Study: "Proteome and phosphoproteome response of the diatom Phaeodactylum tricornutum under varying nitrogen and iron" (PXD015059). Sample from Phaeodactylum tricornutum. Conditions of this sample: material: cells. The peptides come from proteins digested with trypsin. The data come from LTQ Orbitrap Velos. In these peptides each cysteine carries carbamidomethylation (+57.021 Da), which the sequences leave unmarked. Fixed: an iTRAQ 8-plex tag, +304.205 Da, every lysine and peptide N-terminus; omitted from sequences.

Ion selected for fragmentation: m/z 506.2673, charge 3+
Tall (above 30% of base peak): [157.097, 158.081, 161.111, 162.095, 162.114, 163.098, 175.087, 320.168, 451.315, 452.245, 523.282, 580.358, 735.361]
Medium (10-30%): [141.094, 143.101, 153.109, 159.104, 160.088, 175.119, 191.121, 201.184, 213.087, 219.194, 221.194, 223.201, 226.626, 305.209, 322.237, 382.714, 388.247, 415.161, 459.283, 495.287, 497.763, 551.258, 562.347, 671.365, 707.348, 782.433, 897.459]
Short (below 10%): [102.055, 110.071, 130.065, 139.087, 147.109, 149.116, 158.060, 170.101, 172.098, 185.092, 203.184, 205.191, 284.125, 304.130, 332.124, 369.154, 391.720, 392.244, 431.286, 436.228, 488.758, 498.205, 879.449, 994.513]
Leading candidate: M[Oxidation]APDW[Oxidation]EK
Confidence: high, 90%
Mods: oxidation on M1 and oxidation on W5
Molecular formula: C53[13C]14H105N15[15N]2O20S
Monoisotopic mass: 1515.7853 Da
Precursor error: -3.4 ppm
From protein: Thioredoxin domain-containing protein (PTTT1_LOCUS926, A0A8J9T430)
Fragment annotation: 102.055: imm. E | 284.125: internal-APD | 305.209: intact tag | 382.714: y3-H2O²⁺ | 391.720: y3²⁺ | 415.161: internal-PDW[Oxidation] | 451.315: y1 | 452.245: b1 | 459.283: b2-CH4SO | 488.758: y5-H2O²⁺ | 495.287: a2 | 497.763: y5²⁺ | 523.282: b2 | 562.347: y2-H2O | 580.358: y2 | 671.365: b4-CH4SO | 735.361: b4 | 782.433: y3 | 879.449: y4-H2O | 897.459: y4 | 994.513: y5